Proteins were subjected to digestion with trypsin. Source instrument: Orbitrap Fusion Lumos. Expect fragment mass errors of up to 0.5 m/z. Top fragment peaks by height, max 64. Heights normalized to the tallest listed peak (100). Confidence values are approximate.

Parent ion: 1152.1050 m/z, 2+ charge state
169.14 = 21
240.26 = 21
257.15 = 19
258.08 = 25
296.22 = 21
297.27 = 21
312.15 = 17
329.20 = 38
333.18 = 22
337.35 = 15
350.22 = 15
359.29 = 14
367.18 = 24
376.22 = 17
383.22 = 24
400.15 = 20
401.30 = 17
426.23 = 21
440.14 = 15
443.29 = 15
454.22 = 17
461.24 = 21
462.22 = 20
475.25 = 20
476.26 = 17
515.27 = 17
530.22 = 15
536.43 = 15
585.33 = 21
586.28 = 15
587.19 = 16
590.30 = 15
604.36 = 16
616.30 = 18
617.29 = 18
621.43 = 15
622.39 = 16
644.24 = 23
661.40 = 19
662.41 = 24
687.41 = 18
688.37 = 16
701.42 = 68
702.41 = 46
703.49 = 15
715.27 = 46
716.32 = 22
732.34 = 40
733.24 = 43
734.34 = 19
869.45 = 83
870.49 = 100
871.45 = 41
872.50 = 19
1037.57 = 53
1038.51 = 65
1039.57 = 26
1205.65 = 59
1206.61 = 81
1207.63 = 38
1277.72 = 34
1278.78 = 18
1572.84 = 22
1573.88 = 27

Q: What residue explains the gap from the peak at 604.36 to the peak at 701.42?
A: Taking the difference yields 97.06, in agreement with proline (P), residue mass 97.05.

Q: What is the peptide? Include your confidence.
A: FGQQEAAPVVAPAPAPAPEVQTK
Estimated probability: 99%

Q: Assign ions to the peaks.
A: 869.45 (y8) | 701.42 (y6) | 1205.65 (y12) | 1037.57 (y10) | 715.27 (b7-NH3) | 732.34 (b7) | 644.24 (b6-NH3) | 716.32 (b7-NH3+i) | 333.18 (b3) | 461.24 (b4) | 475.25 (y4) | 661.40 (b6) | 376.22 (y3) | 604.36 (y5) | 443.29 (b4-H2O) | 590.30 (b5) | 359.29 (y3-NH3)